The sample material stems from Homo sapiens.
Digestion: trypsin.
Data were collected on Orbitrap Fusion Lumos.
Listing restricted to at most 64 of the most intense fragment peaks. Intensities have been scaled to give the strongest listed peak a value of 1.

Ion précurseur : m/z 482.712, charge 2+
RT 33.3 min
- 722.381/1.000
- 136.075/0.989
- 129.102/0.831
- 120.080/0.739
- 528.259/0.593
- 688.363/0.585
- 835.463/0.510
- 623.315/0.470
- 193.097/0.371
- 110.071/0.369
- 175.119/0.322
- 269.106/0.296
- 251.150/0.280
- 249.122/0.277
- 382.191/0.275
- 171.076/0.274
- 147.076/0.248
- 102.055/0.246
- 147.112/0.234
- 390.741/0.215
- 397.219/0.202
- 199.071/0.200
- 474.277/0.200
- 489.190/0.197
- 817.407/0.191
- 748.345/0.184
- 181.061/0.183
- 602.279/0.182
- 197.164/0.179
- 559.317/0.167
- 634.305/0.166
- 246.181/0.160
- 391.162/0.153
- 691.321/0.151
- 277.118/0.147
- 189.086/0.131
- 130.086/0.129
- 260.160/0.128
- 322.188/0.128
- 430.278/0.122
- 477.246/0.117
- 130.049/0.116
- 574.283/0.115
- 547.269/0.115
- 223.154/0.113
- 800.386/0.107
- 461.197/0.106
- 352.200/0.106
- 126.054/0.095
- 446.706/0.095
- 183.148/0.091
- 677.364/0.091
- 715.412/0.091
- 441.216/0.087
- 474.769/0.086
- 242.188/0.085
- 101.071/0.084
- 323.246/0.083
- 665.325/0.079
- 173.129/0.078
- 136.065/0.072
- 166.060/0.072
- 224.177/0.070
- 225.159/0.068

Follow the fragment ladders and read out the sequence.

Converting the precursor at m/z 482.712 (2+) to neutral mass gives 963.409 Da.

y ladder (C-terminus first), start = water + proton (19.018):
y1 147.076: +128.058 = Q
y2 260.160: +113.084 = L/I
y3 397.219: +137.059 = H
y4 528.259: +131.040 = M
y5 691.321: +163.062 = Y
y6 748.345: +57.024 = G
End of the y ladder to MH+: 216.07 = maybe D + T, or E + S; order not shown

Result: (216.07 Da)GYMHLQ, incomplete where a mass is shown. Mass does not tell L from I, so L stands for either.

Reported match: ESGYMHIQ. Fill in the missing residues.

ES accounts for the 216.07 gap (calc. 216.075).
Its calculated mass is 963.412 Da, and the precursor gives 963.409.

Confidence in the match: secure
Ion assignments:
101.071	imm Q
102.055	a_1+
110.071	imm H
130.049	y_1-NH3+
136.075	imm Y
147.076	y_1+
189.086	a_2+
199.071	b_2-H2O+
260.160	y_2+
382.191	MHI internal
397.219	y_3+
489.190	GYMH internal
528.259	y_4+
691.321	y_5+
748.345	y_6+